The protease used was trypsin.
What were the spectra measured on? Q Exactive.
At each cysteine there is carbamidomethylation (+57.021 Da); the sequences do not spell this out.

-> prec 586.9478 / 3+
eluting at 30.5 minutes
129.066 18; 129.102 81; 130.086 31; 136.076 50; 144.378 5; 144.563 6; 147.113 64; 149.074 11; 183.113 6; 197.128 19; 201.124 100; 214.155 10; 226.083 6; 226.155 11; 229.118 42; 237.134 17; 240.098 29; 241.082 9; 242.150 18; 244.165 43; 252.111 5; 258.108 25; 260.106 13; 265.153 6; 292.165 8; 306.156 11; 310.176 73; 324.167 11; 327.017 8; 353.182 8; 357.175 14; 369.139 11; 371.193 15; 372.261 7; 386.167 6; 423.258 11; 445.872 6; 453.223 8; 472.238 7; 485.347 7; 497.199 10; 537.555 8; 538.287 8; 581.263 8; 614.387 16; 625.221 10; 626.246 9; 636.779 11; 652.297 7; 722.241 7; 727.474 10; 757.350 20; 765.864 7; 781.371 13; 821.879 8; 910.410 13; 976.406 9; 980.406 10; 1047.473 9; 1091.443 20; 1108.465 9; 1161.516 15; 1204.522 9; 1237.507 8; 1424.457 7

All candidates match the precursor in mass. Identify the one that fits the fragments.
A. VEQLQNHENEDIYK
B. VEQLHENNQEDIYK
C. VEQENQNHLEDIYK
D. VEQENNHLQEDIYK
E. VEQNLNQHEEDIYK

A, sequence VEQLQNHENEDIYK. Totals of matched b and y ions: 12 for A, 7 for B, 7 for C, 7 for D and 7 for E.

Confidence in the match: 99%
Labelled peaks: 129.102 = y1-H2O | 130.086 = y1-NH3 | 136.076 = Imm-Y | 147.113 = y1 | 201.124 = a2 | 214.155 = internal-QL-CO | 229.118 = b2 | 240.098 = internal-EQ-H2O | 242.150 = internal-QL | 252.111 = internal-NH | 258.108 = internal-EQ | 292.165 = y2-H2O | 310.176 = y2 | 353.182 = internal-EQL-H2O | 357.175 = b3 | 371.193 = internal-EQL | 423.258 = y3 | 538.287 = y4 | 581.263 = y9²⁺ | 636.779 = y10-NH3²⁺ | 757.350 = y12-NH3²⁺ | 765.864 = y12²⁺ | 781.371 = y6 | 910.410 = y7 | 1047.473 = y8 | 1161.516 = y9 | 1204.522 = b10-NH3